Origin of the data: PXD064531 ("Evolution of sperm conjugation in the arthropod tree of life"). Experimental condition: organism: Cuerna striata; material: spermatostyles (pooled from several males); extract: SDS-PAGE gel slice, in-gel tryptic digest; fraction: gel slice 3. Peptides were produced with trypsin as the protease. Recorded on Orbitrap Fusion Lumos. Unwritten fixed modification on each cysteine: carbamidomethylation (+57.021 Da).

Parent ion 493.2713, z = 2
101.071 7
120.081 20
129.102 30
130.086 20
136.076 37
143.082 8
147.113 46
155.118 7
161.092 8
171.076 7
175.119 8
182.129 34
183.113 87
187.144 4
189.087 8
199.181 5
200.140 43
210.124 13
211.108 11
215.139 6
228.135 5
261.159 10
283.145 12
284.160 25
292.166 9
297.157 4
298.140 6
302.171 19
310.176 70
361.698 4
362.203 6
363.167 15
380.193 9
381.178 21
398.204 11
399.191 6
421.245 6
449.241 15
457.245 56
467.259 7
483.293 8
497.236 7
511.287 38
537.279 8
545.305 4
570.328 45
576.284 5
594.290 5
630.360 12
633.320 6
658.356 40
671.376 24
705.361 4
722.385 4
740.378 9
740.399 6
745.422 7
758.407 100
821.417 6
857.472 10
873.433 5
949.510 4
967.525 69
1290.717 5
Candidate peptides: {"QVSTLFYK": "99%"}
Modified residues: none
Calculated mass: 984.5280 Da
Mass error: +0.0 ppm
Backbone bonds with an ion: 7 of 7
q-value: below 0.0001
Source protein: DUF1731 domain-containing protein (g.21720, A0A1B6GMT5)
Residues: 166-173
Neutral mass: 984.528 Da
Order not fixed by the main ion series: none
Fragment ions:
ion	m/z
y6	758.407
y2	310.176
y3	457.245
y1	147.113
y4	570.328
a2	200.140
b6-H2O	658.356
b5-H2O	511.287
immonium Y	136.076
y1-H2O	129.102
internal-STL-H2O	284.160
y5	671.376
y1-NH3	130.086
immonium F	120.081
internal-STL	302.171
internal-STLF	449.241
b2-H2O	210.124
b4-H2O	398.204
b2-NH3	211.108
internal-LF	261.159
y7	857.472
y2-H2O	292.166
internal-ST	189.087
internal-ST-CO	161.092
internal-ST-H2O	171.076
a1	101.071
internal-TL	215.139
b3-NH3	298.140
b4-NH3	399.191
y6-H2O	740.399
b7-H2O	821.417
b2	228.135
internal-TL-CO	187.144
b3-H2O	297.157